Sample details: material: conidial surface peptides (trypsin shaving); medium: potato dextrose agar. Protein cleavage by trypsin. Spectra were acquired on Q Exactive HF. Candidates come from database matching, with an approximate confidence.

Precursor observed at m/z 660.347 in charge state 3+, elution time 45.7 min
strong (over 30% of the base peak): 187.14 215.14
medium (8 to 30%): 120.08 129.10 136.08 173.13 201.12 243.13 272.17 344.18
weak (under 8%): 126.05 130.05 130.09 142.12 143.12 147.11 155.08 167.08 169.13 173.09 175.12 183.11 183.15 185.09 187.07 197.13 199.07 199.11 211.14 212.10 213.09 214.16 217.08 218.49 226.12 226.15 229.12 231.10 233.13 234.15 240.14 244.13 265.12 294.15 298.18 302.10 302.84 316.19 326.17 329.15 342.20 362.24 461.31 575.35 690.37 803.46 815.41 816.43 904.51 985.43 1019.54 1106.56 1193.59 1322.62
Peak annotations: 147.11 [y1 +K], 234.15 [y2 +S], 362.24 [y3 +K], 461.31 [y4 +V], 575.35 [y5 +N], 690.37 [y6 +D], 803.46 [y7 +I], 904.51 [y8 +T], 1019.54 [y9 +D], 1106.56 [y10 +S], 1193.59 [y11 +S], 1322.62 [y12 +E], 215.14 [b2 +TI], 316.19 [b3 +T], 129.10 [y1-H2O], 130.09 [y1-NH3], 197.13 [b2-H2O], 298.18 [b3-H2O], 187.14 [a2], 199.07 [internal ES-H2O], 201.12 [internal EV-CO], 217.08 [internal ES], 229.12 [internal EV], 243.13 [internal LE], 329.15 [internal DNV], 342.20 [internal LEV], 344.18 [internal TLE]
Sequences that fit:
1. TITLEVESSDTIDNVKSK (prob. 0.99)
Mods: none | Elemental formula: C83H143N21O34 | Theoretical neutral mass: 1978.0106 Da | Measured neutral mass: 1978.019 Da | Order taken from the database: T1-I2, L4-V6